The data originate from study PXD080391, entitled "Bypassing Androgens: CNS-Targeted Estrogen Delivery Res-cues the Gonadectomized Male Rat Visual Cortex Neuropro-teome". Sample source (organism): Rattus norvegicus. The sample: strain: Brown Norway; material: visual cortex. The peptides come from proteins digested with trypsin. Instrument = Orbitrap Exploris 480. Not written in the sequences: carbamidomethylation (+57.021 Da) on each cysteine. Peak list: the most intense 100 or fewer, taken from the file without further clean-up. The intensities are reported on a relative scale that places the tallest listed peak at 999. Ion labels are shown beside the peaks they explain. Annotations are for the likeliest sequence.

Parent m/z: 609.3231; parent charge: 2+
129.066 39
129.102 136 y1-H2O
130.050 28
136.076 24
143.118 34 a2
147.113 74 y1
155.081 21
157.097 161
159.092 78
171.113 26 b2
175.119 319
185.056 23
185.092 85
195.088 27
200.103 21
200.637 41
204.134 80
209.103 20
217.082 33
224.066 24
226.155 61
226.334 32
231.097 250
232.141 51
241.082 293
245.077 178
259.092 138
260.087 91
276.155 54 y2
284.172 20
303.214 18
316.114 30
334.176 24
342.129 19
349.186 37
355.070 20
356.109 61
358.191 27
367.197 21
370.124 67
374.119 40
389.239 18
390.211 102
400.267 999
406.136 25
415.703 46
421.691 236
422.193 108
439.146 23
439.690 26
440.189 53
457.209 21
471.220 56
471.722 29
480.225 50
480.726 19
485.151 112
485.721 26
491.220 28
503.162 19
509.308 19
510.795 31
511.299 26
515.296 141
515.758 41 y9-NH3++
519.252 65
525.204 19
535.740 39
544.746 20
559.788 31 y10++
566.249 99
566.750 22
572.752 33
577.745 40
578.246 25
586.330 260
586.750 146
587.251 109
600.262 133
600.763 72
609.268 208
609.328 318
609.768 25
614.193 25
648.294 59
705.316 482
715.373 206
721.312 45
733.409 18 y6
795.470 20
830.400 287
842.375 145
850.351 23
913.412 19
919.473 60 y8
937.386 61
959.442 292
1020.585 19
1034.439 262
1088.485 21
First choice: VAQADSKIEEK [0.90]
Formula: C51H88N14O20 | Explained intensity: 5% | Backbone bonds with an ion: 6 of 10 | Source protein: RALBP1 associated Eps domain containing 1 (Reps1, A0ABK0LDV5) | Location: 670-680 | Stretches of unproven order: A4-D5, S6-E9